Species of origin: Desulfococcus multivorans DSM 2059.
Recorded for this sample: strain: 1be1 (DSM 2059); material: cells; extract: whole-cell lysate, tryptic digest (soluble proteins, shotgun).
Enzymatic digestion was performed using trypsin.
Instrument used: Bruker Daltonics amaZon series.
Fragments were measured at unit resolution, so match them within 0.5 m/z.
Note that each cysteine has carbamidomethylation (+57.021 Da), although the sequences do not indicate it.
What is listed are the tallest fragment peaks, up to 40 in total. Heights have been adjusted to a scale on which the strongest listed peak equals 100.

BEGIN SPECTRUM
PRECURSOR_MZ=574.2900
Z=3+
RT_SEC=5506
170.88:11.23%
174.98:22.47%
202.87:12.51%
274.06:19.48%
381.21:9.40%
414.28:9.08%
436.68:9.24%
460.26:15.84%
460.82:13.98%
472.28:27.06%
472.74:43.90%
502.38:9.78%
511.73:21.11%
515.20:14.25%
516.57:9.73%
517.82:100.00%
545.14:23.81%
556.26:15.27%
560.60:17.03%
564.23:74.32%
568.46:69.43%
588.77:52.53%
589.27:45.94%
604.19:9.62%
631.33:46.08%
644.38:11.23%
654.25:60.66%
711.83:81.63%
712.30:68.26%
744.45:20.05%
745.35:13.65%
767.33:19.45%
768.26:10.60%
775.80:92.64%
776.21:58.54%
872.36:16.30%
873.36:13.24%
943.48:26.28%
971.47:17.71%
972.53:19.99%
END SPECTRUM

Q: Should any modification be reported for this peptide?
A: No modifications to list.

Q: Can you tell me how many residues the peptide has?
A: The peptide is 16 residues long.

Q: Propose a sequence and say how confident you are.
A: GLQDMGSITGDLKDDR
How sure: very high, 99%

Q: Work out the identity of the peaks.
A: 174.98 -> y1 | 381.21 -> y6^2 | 414.28 -> b4 | 436.68 -> y12^3 | 460.26 -> y8^2 | 515.20 -> y4-H2O | 517.82 -> y14^3 | 545.14 -> b5 | 560.60 -> y10^2 | 568.46 -> precursor-H2O^3 | 588.77 -> y11^2 | 654.25 -> y12^2 | 711.83 -> y13^2 | 744.45 -> y6-NH3 | 775.80 -> y14^2

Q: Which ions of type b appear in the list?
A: b4 and b5.

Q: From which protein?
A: Extracellular ligand-binding receptor (dsmv_2815, S7UY30), residues 322 to 337.

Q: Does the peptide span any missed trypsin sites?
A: It contains 1, located after K13.

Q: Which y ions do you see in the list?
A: y1, y6, y8, y10, y11, y12, y13 and y14.